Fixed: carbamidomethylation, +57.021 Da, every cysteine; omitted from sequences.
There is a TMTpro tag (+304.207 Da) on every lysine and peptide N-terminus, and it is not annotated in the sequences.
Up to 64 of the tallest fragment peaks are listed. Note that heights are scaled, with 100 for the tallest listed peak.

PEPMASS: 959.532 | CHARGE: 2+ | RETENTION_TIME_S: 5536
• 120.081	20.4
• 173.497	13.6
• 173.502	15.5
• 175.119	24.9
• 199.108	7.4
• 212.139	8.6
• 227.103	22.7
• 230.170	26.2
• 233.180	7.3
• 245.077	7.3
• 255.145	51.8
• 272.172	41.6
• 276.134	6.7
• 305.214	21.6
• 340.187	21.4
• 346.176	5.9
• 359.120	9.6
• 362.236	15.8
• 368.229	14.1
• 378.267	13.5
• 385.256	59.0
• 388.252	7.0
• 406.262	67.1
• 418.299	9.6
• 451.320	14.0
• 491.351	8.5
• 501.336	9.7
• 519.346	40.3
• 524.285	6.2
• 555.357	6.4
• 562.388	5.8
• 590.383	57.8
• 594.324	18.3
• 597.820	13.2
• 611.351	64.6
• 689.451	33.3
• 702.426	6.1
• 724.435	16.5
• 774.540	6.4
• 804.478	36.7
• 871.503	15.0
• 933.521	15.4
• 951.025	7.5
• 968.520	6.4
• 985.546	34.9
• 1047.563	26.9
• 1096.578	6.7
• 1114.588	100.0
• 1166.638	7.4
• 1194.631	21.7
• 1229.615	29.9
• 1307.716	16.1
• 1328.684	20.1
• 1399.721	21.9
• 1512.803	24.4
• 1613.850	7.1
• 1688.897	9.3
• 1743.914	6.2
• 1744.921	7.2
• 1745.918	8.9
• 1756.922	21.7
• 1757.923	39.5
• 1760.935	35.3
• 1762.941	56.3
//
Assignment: TLAVDENFLPELPR
Match probability: 99%
Modifications: only the fixed ones; Elemental formula: C81[13C]7H141N19[15N]2O26; Monoisotopic mass: 1917.0532 Da; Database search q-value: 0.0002; Precursor neutral mass: 1917.049 Da
Matched peaks:
  120.081 Imm-F
  175.119 y1
  199.108 int(PE-CO)
  227.103 int(PE)
  245.077 int(DE)
  255.145 y2-NH3
  272.172 y2
  305.214 tag ion
  340.187 int(LPE)
  359.120 int(DEN)
  368.229 y3-NH3
  378.267 a1
  385.256 y3
  406.262 b1
  491.351 a2
  501.336 b2-H2O
  519.346 b2
  562.388 a3
  590.383 b3
  594.324 y5-NH3
  611.351 y5
  689.451 b4
  724.435 y6
  804.478 b5
  871.503 y7
  933.521 b6
  951.025 prec-NH3^2
  968.520 y8-NH3
  985.546 y8
  1047.563 b7
  1096.578 y9-H2O
  1114.588 y9
  1166.638 a8
  1194.631 b8
  1229.615 y10
  1307.716 b9
  1328.684 y11
  1399.721 y12
  1512.803 y13

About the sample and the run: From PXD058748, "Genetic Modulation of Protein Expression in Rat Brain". The sample was taken from Rattus norvegicus. Experimental condition: material: whole brain. Peptides were produced with trypsin as the protease. Measured on Orbitrap Fusion (HCD).